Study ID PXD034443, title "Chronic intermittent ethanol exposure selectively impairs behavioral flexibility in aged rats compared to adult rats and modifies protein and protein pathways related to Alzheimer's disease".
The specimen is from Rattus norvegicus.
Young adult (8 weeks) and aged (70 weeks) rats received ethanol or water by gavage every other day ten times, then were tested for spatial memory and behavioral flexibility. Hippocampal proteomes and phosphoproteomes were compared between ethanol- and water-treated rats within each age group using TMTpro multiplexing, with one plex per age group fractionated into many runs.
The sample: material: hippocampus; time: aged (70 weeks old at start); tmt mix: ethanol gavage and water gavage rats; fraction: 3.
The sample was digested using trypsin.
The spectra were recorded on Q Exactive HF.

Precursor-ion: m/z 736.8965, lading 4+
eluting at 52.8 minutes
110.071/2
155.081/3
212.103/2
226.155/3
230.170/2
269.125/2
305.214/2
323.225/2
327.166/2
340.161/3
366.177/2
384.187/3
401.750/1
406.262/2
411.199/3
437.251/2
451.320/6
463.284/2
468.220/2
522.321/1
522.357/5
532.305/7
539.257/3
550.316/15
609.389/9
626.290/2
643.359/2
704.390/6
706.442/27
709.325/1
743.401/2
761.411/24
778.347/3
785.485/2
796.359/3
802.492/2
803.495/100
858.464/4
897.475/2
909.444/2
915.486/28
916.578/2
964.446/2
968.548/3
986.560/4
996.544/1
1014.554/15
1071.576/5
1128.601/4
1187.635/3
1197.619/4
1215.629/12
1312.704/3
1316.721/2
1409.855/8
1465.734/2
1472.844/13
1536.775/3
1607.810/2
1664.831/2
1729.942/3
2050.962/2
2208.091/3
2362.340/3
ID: [TMTpro]-TGSPGGPGVGGSPGGGAAGASTSLPPSAK[TMTpro]
Match probability: 99%
Alternative assignments: none
Modified residues: a TMTpro tag on the N-terminus and a TMTpro tag on K29; Monoisotopic mass: 2943.5547 Da; Mass error: +0.7 ppm; Order not shown by the fragments: P4-G5, P13-S23
Ions assigned: {"int. PG": 155.081, "int. PGG": 212.103, "int. GGPG": 269.125, "cleaved tag": 305.214, "int. PGGGA": 340.161, "int. PGGPG": 366.177, "b1": 406.262, "int. PGGGAA": 411.199, "y1": 451.320, "b2": 463.284, "a3": 522.321, "y2": 522.357, "b3-18": 532.305, "b3": 550.316, "y3": 609.389, "b5": 704.390, "y4": 706.442, "b6-18": 743.401, "b6": 761.411, "y5-18": 785.485, "y5": 803.495, "b7": 858.464, "b8-18": 897.475, "b8": 915.486, "y6": 916.578, "a9": 986.560, "b9-18": 996.544, "b9": 1014.554, "b10": 1071.576, "b11": 1128.601, "a12": 1187.635, "b12-18": 1197.619, "b12": 1215.629, "b16-18": 1465.734, "b17-18": 1536.775, "b18-18": 1607.810, "b19-18": 1664.831, "y17": 1729.942}